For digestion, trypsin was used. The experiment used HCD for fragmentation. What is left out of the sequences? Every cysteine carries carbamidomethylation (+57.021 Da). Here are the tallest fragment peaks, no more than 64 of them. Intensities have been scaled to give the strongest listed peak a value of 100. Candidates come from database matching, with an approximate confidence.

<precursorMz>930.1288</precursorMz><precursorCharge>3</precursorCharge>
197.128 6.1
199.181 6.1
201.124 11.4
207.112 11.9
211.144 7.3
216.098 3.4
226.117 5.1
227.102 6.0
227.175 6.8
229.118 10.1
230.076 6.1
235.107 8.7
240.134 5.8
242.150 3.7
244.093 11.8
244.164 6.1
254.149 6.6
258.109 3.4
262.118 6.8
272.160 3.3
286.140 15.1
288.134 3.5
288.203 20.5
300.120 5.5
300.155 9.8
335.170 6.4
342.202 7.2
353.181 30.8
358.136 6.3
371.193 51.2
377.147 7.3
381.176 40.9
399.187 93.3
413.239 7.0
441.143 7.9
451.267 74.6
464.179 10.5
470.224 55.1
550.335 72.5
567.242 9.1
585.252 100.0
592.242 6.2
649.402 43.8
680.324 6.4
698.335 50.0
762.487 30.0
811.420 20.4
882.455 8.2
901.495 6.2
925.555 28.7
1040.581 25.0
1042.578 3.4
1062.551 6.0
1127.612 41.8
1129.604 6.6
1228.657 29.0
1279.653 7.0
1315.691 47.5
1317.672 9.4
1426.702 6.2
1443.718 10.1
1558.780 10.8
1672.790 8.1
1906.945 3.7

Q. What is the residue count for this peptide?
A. Length: 25 residues.

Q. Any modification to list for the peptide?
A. Yes, specifically cyclisation to pyroglutamate on the N-terminus.

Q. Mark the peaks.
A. y2+ +LR (288.203), y3+ +Y (451.267), y4+ +V (550.335), y5+ +V (649.402), y6+ +L (762.487), y7+ +Y (925.555), y8+ +D (1040.581), y9+ +S (1127.612), y10+ +T (1228.657), y11+ +S (1315.691), y13+ +DQ (1558.780), b3+ +[-17.0265]-QTS (300.120), b4+ +V (399.187), b5+ +A (470.224), b6+ +D (585.252), b7+ +L (698.335), b8+ +L (811.420), b9+ +A (882.455), y23-H2O++ (1279.653), b4-H2O+ (381.176), b6-H2O+ (567.242), b7-H2O+ (680.324), a4+ (371.193), int. LL-CO (199.181), int. DL-CO (201.124), int. SF-CO (207.112), int. QS (216.098), int. LL (227.175), int. DL (229.118), int. ND (230.076), int. SF (235.107), int. DQ (244.093), int. LAS-H2O (254.149), int. FN (262.118), int. LAS (272.160), int. VAD (286.140), int. ADL (300.155), int. DLL (342.202), int. NDQ (358.136), int. FND (377.147), int. ADLL (413.239), int. SFND (464.179)

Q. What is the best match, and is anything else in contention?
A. [-17.0265]-QTSVADLLASFNDQSTSDYLVVYLR
Confidence: 0.99
Alternative assignments: none

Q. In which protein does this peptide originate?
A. Ubiquitin thioesterase OTUB1 (OTUB1, Q96FW1), residues 152 to 176.